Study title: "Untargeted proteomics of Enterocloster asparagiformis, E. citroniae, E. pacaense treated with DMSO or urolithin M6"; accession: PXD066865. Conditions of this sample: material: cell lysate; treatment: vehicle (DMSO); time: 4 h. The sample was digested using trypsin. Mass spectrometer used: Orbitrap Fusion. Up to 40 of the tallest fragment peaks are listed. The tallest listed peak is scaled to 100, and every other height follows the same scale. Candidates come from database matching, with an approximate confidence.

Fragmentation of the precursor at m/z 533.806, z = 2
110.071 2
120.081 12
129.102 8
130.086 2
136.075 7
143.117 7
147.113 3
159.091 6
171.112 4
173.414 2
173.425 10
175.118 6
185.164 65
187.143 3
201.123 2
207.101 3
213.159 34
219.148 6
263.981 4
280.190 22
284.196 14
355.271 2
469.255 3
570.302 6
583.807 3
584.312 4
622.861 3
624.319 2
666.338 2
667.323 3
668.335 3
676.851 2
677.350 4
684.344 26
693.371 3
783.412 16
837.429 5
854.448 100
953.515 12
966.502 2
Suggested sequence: IVAVNTFFR (very high, 99%)
PTMs: none; Calculated monoisotopic mass: 1065.5971 Da; Matched intensity: 74%; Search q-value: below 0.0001; Order not fixed by the main ion series: none
Fragment matches: 120.081 immonium F, 143.117 int. VA-CO, 171.112 int. VA, 175.118 y1+, 185.164 a2+, 213.159 b2+, 284.196 b3+, 469.255 y3+, 570.302 y4+, 666.338 y5-H2O+, 667.323 y5-NH3+, 684.344 y5+, 783.412 y6+, 837.429 y7-NH3+, 854.448 y7+, 953.515 y8+